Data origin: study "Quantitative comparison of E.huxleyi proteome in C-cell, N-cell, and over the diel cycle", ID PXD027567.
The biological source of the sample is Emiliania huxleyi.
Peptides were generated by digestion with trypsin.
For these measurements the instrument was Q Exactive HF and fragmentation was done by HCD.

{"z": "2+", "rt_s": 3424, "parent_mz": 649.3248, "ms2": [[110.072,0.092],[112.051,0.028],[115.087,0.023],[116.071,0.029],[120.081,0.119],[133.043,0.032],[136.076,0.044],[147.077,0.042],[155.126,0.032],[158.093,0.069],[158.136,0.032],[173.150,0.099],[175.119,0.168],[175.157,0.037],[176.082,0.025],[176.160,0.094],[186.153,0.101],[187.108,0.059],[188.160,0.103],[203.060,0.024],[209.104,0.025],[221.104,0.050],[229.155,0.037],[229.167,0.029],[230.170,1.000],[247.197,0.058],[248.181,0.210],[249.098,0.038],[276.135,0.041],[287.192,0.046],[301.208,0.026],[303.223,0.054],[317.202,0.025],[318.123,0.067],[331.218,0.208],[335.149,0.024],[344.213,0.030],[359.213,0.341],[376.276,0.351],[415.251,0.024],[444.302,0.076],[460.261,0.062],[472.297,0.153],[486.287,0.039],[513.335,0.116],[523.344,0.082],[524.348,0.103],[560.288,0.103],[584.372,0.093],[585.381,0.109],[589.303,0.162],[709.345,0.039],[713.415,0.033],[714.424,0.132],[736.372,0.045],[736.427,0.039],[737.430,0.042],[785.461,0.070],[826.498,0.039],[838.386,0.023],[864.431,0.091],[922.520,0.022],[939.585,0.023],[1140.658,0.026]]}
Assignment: (tmt)-TEEFQVC(cam)R (99%)
Modified residues: a TMT 6/10/11-plex tag on the N-terminus and carbamidomethylation on C7; Elemental formula: C52[13C]4H89N14[15N]O18S; Monoisotopic mass: 1296.6335 Da; Precursor mass error: +1.2 ppm; Bonds covered: 7 of 7; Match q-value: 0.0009; Source protein: phenylalanine--tRNA ligase (EHUX00137_LOCUS46952, R1F562); Taxon: Emiliania huxleyi; Order not shown by the fragments: none
Identified fragments: imm. F 120.081, imm. C(cam) 133.043, y1-NH3 158.093, y1 175.119, intact tag 230.170, a1 303.223, y2-NH3 318.123, b1 331.218, y2 335.149, b2 460.261, b3 589.303, y5 709.345, b4 736.372, y6 838.386, b5 864.431